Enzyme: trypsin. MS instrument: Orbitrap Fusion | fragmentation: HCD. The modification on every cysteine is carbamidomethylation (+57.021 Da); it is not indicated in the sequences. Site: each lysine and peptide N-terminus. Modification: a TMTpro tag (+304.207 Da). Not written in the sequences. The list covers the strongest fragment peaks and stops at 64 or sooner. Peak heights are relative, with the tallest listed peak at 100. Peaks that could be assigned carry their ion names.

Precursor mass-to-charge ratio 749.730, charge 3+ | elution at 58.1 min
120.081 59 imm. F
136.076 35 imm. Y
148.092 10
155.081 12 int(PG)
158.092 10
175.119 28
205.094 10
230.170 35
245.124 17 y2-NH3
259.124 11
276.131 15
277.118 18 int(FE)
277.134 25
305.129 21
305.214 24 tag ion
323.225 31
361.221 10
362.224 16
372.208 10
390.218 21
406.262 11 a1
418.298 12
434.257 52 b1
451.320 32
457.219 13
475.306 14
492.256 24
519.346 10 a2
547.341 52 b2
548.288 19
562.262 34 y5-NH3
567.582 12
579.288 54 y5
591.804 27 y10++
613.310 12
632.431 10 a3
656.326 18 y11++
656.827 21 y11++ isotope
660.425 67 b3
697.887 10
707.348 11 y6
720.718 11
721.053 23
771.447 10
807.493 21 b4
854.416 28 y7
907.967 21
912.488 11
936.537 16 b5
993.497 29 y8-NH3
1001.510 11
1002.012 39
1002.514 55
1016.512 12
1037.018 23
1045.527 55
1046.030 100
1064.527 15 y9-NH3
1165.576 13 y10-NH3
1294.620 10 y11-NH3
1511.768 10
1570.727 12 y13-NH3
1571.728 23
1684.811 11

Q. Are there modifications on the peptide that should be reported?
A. No, nothing to report.

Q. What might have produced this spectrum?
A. ELIFEETARFQPGYRS
Est. probability: 0.99
Other candidates: none

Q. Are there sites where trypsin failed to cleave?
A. 2, namely after R9 and R15.

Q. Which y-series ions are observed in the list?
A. y5, y6, y7, y10 and y11.

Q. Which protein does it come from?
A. Mitogen-activated protein kinase 1 (Mapk1, P63086), residues 343 to 358.